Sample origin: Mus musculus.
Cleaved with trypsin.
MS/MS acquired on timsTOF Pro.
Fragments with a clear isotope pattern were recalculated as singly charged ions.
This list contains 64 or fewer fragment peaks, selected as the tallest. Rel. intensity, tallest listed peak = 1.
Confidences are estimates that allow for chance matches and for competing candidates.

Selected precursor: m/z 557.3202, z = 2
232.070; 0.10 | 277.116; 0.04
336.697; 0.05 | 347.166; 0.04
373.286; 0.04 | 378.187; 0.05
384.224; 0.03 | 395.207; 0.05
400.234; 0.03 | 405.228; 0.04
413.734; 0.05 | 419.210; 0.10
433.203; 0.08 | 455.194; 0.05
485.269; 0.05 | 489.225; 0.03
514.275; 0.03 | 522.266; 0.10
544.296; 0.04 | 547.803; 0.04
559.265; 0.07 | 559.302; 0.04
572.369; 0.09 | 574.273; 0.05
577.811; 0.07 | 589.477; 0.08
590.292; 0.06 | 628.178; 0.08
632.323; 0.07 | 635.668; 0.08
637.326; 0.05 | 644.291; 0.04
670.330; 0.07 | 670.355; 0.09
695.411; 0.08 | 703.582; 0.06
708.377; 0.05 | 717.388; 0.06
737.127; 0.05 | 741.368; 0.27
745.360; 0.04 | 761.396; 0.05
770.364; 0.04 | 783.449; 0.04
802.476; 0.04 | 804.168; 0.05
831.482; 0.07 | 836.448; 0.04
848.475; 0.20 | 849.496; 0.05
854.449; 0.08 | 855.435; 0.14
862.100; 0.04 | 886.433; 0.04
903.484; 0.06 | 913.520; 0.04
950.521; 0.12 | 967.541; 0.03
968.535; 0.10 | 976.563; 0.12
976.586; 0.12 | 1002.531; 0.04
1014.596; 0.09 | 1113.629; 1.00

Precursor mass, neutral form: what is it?
1112.626 Da, found by subtracting 1.00728 from the m/z and multiplying the difference by 2.

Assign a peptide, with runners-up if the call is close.
* HKEFQALIK [near certain, 99%]

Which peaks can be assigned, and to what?
373.286 is y3, 395.207 is b3, 419.210 is b7-NH3^2, 572.369 is y5, 670.330 is b5, 741.368 is b6, 836.448 is b7-H2O, 848.475 is y7, 854.449 is b7, 950.521 is b8-NH3, 967.541 is b8, 976.586 is y8